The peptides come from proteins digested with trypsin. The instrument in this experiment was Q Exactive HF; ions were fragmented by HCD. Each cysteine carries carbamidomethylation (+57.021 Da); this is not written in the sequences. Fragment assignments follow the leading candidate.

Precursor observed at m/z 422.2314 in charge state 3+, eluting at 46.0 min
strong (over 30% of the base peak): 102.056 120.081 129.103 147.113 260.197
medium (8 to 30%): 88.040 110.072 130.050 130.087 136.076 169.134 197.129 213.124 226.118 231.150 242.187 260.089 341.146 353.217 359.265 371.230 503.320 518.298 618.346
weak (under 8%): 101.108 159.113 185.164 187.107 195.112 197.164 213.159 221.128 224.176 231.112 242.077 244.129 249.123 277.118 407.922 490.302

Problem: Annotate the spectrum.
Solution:
147.113,y1 +K
260.197,y2 +L
359.265,y3 +V
503.320,y5 +GS
618.346,y6 +D
242.187,b2 +KL
371.230,b3 +E
518.298,b4 +F
129.103,y1-H2O
130.087,y1-NH3
224.176,b2-H2O
353.217,b3-H2O
101.108,a1
490.302,a4
159.113,int. SV-CO
185.164,int. VL-CO
187.107,int. SV
213.159,int. VL
226.118,int. GSV-H2O
242.077,int. DGS-H2O
244.129,int. GSV
249.123,int. EF-CO
260.089,int. DGS
277.118,int. EF
88.040,imm(D)
102.056,imm(E)
120.081,imm(F)

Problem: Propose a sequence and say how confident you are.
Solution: KLEFEDGSVLK
Est. probability: 0.99

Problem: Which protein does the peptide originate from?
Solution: Ubiquitin carboxyl-terminal hydrolase (UCHL1, A0ABI7ZPN9), residues 229 to 239.